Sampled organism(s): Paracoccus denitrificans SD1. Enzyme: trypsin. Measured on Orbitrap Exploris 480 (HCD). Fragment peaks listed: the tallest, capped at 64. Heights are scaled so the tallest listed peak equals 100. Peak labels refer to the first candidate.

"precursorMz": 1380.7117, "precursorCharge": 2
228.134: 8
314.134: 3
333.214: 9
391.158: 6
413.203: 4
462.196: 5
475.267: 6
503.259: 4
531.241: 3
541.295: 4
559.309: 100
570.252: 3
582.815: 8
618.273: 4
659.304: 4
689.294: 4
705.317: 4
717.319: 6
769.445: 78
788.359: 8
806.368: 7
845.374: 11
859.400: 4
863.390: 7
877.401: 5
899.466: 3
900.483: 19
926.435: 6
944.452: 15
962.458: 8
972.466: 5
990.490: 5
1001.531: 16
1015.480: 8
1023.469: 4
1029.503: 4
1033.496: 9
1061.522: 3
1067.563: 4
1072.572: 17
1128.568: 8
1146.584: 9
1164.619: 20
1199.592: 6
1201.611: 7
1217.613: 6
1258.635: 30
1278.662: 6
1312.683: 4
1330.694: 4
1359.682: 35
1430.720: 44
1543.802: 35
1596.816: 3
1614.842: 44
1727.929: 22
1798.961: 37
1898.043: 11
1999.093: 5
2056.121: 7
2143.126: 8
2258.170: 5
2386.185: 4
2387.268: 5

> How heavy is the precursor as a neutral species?
The expression (m/z − 1.00728) × 2 evaluates to 2759.409 Da.

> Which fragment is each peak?
y3 +SVK at 333.214, y5 +PE at 559.309, y7 +PI at 769.445, y8 +M at 900.483, y9 +T at 1001.531, y10 +A at 1072.572, y11 +E at 1201.611, y12 +G at 1258.635, y13 +T at 1359.682, y14 +A at 1430.720, y15 +L at 1543.802, y16 +A at 1614.842, y17 +L at 1727.929, y18 +A at 1798.961, y19 +V at 1898.043, y20 +T at 1999.093, y21 +G at 2056.121, y22 +S at 2143.126, y23 +D at 2258.170, y25 +GA at 2386.185, b3 +GVA at 228.134, b6 +FGA at 503.259, b8 +DS at 705.317, b10 +GT at 863.390, b11 +V at 962.458, b12 +A at 1033.496, b13 +L at 1146.584, b14 +A at 1217.613, b15 +L at 1330.694, y5-H2O at 541.295, y16-H2O at 1596.816, b10-H2O at 845.374, b11-H2O at 944.452, b12-H2O at 1015.480, b13-H2O at 1128.568, b14-H2O at 1199.592, b15-H2O at 1312.683, a6 at 475.267, int(PES) at 314.134, int(FGAD) at 391.158, int(PESV) at 413.203

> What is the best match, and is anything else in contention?
GVAFGADSGTVALALATGEATMPIPESVK
How sure: 99%

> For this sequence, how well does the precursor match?
The theoretical value, m/z 1380.7098, yields a relative error of +1.3 ppm.

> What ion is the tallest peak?
What appears at m/z 559.309 is y5, namely the last 5 residues (PESVK), charge 1+.

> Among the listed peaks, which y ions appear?
y3, y5, y7, y8, y9, y10, y11, y12, y13, y14, y15, y16, y17, y18, y19, y20, y21, y22, y23 and y25.

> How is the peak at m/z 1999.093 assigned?
m/z 1999.093 = y20; the last 20 residues (TVALALATGEATMPIPESVK), charge 1+.